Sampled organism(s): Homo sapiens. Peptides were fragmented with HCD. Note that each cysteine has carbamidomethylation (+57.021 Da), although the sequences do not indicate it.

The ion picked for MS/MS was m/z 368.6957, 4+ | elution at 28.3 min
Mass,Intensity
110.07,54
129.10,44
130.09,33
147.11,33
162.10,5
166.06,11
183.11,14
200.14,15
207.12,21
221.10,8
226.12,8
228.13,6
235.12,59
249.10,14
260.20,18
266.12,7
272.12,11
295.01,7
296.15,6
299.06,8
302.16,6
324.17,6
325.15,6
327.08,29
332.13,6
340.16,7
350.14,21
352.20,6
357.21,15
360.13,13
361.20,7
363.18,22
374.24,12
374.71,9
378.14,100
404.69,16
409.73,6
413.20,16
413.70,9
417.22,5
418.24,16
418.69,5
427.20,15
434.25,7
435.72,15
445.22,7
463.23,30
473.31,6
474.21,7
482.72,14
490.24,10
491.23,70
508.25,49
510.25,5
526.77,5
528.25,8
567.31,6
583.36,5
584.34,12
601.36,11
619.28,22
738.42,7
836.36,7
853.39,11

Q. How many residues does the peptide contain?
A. The peptide is 12 residues long.

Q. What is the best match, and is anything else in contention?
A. EEHLQPHQVNIK
ID confidence: 0.99

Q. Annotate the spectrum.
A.
110.07,imm. H
129.10,y1-H2O
130.09,y1-NH3
147.11,y1
200.14,QV-CO internal
207.12,PH-CO internal
226.12,QP internal
228.13,QV internal
235.12,PH internal
260.20,y2
266.12,HQ internal
357.21,y3-NH3
361.20,y6-NH3++
363.18,QPH internal
374.24,y3
378.14,b3-H2O
409.73,y7-NH3++
418.24,y7++
427.20,b7-H2O++
473.31,y4
491.23,b4-H2O
508.25,EHLQ internal
584.34,y5-NH3
601.36,y5
619.28,b5-H2O
738.42,y6
853.39,b7-H2O

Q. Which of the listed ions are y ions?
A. y1, y2, y3, y4, y5, y6 and y7.